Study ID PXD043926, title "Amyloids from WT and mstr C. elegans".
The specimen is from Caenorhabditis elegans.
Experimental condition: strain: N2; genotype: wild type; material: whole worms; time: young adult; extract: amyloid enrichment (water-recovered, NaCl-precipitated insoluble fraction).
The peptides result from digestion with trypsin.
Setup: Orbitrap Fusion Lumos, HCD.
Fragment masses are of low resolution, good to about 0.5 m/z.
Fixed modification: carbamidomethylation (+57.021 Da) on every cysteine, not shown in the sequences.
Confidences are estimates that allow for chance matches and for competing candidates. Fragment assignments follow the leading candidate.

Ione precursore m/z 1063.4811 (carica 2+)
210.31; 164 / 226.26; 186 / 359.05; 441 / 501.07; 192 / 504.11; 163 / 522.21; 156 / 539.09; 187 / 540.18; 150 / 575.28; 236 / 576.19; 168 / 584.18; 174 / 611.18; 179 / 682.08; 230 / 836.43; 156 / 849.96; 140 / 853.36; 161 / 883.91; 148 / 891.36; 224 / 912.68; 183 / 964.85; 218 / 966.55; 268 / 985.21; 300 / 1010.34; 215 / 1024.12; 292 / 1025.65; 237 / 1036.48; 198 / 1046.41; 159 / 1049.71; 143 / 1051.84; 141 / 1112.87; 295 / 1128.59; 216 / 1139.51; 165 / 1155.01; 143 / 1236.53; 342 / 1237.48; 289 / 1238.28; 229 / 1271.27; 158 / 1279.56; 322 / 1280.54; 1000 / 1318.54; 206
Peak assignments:
ion	m/z
b4-H2O	359.05
y13	1279.56
b6-H2O	682.08
b5-H2O	522.21
Leading candidate: SMSAYCFPASGGSGAKMFVK(+43.01)
Certainty: 25%
Other possibilities: SMSAYCFPASGGSGAK(+43.01)MFVK, probability 15%